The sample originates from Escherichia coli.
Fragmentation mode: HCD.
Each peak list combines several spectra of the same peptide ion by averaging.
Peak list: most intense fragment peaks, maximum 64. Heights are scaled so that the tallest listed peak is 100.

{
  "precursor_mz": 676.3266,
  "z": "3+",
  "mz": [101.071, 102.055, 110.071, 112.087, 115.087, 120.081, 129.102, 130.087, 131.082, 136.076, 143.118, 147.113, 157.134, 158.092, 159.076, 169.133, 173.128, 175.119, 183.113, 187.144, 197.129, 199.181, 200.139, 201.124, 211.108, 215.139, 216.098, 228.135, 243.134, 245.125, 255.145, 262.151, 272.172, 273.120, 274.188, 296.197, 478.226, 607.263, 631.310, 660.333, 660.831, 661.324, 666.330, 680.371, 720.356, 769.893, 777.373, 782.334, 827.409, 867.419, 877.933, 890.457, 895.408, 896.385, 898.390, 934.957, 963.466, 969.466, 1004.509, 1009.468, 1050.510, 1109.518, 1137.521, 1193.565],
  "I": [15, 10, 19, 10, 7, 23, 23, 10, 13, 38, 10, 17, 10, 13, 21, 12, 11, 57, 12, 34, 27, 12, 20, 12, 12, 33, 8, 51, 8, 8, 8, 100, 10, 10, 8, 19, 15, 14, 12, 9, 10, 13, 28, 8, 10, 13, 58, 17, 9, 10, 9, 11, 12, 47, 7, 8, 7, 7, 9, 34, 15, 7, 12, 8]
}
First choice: TGNTDSLALQNIGLETDSR with a sodium ion in place of a proton (+21.982 Da); the site is not settled
Estimated confidence: 0.99
Next best: n/a
Species: Escherichia coli
Peaks accounted for: 175.119 -> y1+, 262.151 -> y2+, 478.226 -> y4+, 607.263 -> y5+, 720.356 -> y6+, 777.373 -> y7+, 890.457 -> y8+, 1004.509 -> y9+, 827.409 -> y15++, 877.933 -> y16++, 934.957 -> y17++, 963.466 -> y18++, 159.076 -> b2+, 273.120 -> b3+, 782.334 -> b8+, 895.408 -> b9+, 1137.521 -> b11+, 158.092 -> y1-NH3+, 131.082 -> a2+, 245.125 -> a3+, 867.419 -> a9+, 1109.518 -> a11+, 101.071 -> imm Q, 102.055 -> imm E, 112.087 -> imm R-NH3